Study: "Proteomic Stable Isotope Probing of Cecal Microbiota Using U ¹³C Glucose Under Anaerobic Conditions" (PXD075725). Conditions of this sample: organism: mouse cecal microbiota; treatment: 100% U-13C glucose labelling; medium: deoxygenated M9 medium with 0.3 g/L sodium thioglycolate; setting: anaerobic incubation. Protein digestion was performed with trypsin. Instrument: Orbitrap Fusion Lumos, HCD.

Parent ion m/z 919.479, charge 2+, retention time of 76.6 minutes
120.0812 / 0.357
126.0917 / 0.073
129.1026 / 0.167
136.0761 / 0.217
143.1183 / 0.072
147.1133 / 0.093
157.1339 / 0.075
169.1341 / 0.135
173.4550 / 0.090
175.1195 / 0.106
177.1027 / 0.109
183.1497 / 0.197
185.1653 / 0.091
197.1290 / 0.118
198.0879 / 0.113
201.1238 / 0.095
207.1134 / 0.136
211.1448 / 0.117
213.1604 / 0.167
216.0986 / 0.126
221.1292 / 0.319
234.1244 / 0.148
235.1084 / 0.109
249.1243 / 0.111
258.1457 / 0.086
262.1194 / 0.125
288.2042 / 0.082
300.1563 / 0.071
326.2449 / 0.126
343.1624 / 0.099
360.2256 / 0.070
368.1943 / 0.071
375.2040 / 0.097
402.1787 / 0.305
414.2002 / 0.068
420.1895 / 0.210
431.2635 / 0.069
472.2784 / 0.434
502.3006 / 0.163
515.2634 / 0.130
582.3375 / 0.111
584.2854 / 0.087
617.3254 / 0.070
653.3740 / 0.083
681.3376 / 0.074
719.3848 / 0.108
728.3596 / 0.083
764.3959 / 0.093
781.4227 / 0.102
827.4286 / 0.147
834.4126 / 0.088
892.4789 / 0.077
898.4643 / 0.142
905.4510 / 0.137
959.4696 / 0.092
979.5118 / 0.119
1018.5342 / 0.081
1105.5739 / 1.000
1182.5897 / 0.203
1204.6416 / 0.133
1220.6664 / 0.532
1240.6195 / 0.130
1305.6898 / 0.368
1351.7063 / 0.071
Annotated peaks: imm F 120.0812, y1-H2O 129.1026, y1 147.1133, a2 177.1027, y4 360.2256, b4-H2O 402.1787, b4 420.1895, y5 431.2635, y6 502.3006, b5-H2O 515.2634, y7 617.3254, y8 764.3959, y11 1105.5739, y12 1204.6416, y13 1305.6898
Call: GFNTITVPMLFDAAGGVK [99%]
Mods: none | Monoisotopic mass: 1836.9444 Da | Explained intensity: 34% | Order not fixed by the main ion series: G1-T4, P8-L10, G15-V17